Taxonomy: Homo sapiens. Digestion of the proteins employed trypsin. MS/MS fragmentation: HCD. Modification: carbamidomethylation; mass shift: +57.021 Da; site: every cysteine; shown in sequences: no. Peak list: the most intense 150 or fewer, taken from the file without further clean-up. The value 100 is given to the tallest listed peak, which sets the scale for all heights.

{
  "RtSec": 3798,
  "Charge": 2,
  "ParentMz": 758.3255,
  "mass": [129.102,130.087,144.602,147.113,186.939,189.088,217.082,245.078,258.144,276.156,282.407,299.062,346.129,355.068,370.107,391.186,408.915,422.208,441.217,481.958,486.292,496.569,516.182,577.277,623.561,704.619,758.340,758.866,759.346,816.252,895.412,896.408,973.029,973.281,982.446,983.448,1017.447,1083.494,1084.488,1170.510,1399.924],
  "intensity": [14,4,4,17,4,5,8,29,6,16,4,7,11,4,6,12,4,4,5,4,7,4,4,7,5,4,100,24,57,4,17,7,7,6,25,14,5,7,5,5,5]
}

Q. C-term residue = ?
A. The residue is lysine (K).

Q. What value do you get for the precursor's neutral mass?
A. Take the m/z, subtract 1.00728, multiply what remains by 2, and you get 1514.636 Da.

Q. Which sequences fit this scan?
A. DETSTSGNFSVDEK
Chance of being right: 0.99

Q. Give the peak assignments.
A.
y1 147.113
y2 276.156
y3 391.186
y5 577.277
y8 895.412
y9 982.446
y10 1083.494
y11 1170.510
b2 245.078
b3 346.129
y1-H2O 129.102
y1-NH3 130.087
y2-H2O 258.144
a2 217.082
int(TS) 189.088
y8 M+1 896.408
y9 M+1 983.448
y10 M+1 1084.488

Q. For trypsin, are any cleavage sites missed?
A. There are none.

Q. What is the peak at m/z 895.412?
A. The signal at m/z 895.412 is annotated y8: the last 8 residues (GNFSVDEK), charge 1+.

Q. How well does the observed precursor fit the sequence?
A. The computed m/z is 758.3259; the error is therefore -0.5 ppm.

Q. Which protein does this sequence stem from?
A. Intron Large complex component GCFC2 (GCFC2, P16383), residues 384 to 397.